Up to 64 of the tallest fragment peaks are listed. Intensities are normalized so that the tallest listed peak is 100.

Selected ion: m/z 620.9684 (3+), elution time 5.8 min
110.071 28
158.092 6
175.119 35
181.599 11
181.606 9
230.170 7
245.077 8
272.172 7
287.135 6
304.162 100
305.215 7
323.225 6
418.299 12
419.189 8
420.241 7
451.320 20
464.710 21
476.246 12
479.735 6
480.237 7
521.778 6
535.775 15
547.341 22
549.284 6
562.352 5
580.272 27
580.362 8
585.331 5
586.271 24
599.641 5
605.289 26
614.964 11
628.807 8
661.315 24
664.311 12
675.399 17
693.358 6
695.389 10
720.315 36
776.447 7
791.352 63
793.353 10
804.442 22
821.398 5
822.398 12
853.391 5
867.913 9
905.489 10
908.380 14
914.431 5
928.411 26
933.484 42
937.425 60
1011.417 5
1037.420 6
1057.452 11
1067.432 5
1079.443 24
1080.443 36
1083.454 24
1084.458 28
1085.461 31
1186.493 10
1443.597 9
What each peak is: 304.162 = y(2), 791.352 = y(7), 933.484 = b(5), 720.315 = y(6), 175.119 = y(1), 110.071 = immonium H, 928.411 = y(8), 605.289 = y(5), 804.442 = b(4), 547.341 = b(2), 464.710 = y(8)++, 675.399 = b(3), 535.775 = b(6)++, 418.299 = b(1), 476.246 = y(4), 614.964 = p-H2O+++, 1057.452 = y(9), 1186.493 = y(10), 905.489 = a(5), 1443.597 = y(12), 628.807 = b(8)++, 245.077 = DE internal, 305.215 = whole tag, 776.447 = a(4), 158.092 = y(1)-NH3, 287.135 = y(2)-NH3
Sequence: [TMTpro]-LEQEEHADETAER
Probability correct: 99%
Other contenders: nothing close
Modifications: a TMTpro tag on the N-terminus
Chemical formula: C70[13C]7H122N20[15N]2O31
Calculated mass: 1859.8822 Da
Precursor mass error: +0.6 ppm
Matched intensity: 53%
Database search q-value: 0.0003
Residues the ladder does not order: T10-A11
Probable second peptide in the scan: [TMTpro]-C[Carbamidomethyl]DLEDER/2 at m/z 620.79, with 419.189 = y(3), 580.272 = b(2), 661.315 = y(5), 693.358 = b(3), 822.398 = b(4), 937.425 = b(5)

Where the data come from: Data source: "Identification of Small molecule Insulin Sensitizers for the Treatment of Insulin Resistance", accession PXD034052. The sample was prepared from Mus musculus. Experimental condition: multiplex: pooled TMTpro-16plex channels of mixed experimental conditions. The enzyme used for digestion was trypsin. Recorded with HCD fragmentation (instrument: Orbitrap Eclipse).